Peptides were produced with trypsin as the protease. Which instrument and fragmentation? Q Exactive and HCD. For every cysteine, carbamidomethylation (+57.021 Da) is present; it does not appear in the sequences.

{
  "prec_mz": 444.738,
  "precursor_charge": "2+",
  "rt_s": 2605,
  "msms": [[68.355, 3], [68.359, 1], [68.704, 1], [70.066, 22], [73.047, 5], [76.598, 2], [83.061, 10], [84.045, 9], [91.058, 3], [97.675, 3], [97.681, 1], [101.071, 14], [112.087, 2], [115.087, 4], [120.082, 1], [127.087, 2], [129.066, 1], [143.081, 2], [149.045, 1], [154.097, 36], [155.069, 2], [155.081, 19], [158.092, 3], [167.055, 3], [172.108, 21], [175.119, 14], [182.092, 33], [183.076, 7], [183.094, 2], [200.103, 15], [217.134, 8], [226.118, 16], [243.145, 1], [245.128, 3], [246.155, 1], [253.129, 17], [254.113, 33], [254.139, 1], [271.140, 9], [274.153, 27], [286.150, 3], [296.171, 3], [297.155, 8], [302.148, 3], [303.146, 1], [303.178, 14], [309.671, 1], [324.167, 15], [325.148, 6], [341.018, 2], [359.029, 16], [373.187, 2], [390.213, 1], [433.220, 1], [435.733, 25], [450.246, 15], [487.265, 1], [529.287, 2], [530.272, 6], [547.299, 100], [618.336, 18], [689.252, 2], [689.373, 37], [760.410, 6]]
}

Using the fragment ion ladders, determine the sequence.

Since the precursor at m/z 444.738 has charge 2+, its neutral mass is 887.461 Da.

Beginning at water plus a proton (19.018), read the y ions from the C-terminus:
y1 175.119: +156.101 = R
y2 246.155: +71.036 = A
y3 303.178: +57.023 = G
y4 450.246: +147.068 = F
y5 547.299: +97.053 = P
y6 618.336: +71.037 = A
y7 689.373: +71.037 = A
y8 760.410: +71.037 = A
Delta mass, final y ion to intact peptide (MH+): 128.06 = Q

b ladder, starting at 1.007 for a proton, read from the N-terminus:
b2 200.103: +199.096 = possibly A + Q
b3 271.140: +71.037 = A

The matching peptide is QAAAPFGAR; 887.461 Da is its calculated mass.

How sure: secure, 99%
Ion assignments: 175.119 = y1, 246.155 = y2, 303.178 = y3, 450.246 = y4, 547.299 = y5, 274.153 = y5^2, 618.336 = y6, 309.671 = y6^2, 689.373 = y7, 760.410 = y8, 200.103 = b2, 271.140 = b3, 158.092 = y1-17, 286.150 = y3-17, 433.220 = y4-17, 530.272 = y5-17, 182.092 = b2-18, 183.076 = b2-17, 253.129 = b3-18, 254.113 = b3-17, 324.167 = b4-18, 325.148 = b4-17, 101.071 = a1, 172.108 = a2, 243.145 = a3, 435.733 = p-18^2, 115.087 = internal AA-28, 129.066 = internal GA, 143.081 = internal AA, 217.134 = internal PF-28, 245.128 = internal PF, 302.148 = internal PFG, 373.187 = internal APFG, 70.066 = P immonium, 84.045 = Q-17 immonium, 112.087 = R-17 immonium, 120.082 = F immonium, 183.094 = b2-18 13C